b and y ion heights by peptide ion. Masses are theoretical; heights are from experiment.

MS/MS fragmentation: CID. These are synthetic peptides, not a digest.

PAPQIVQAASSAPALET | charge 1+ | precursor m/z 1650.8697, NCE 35
507.293 7 b5
530.282 5 y5
601.319 1 y6
606.361 14 b6
688.351 2 y7
734.420 18 b7
775.383 2 y8
805.457 30 b8
846.420 3 y9
876.494 50 b9
917.457 12 y10
963.526 30 b10
1045.516 9 y11
1050.558 26 b11
1121.595 100 b12
1144.584 4 y12
1218.648 4 b13
1257.668 1 y13
1289.685 15 b14
1385.727 4 y14
1402.769 38 b15
1482.780 50 y15
1531.812 84 b16
1553.817 1 y16

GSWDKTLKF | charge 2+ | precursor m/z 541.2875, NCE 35
166.086 15 y1
294.181 27 y2
331.140 4 b3
338.158 1 b6^2
376.221 11 y6^2
407.265 7 y3
446.167 21 b4
458.748 38 b8^2
469.261 82 y7^2
508.313 22 y4
512.777 37 y8^2
574.262 8 b5
636.408 34 y5
675.310 12 b6
751.435 34 y6
788.394 100 b7
916.489 26 b8
937.514 9 y7
1024.546 1 y8

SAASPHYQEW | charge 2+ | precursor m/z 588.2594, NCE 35
205.097 29 y1
230.114 10 b3
317.146 14 b4
334.140 11 y2
381.664 1 y5^2
414.198 1 b5
421.693 1 b8^2
430.190 1 y6^2
462.198 2 y3
473.706 3 y7^2
486.215 13 b9^2
509.225 69 y8^2
544.743 4 y9^2
551.257 8 b6
625.262 4 y4
714.321 4 b7
762.321 3 y5
842.379 44 b8
859.373 33 y6
946.405 33 y7
971.422 100 b9
1017.442 24 y8

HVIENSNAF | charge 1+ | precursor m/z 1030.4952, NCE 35
350.219 5 b3
351.166 1 y3
438.198 1 y4
479.261 13 b4
552.241 2 y5
593.304 12 b5
680.336 11 b6
681.284 6 y6
794.368 40 y7
794.379 40 b7
865.416 100 b8
893.436 1 y8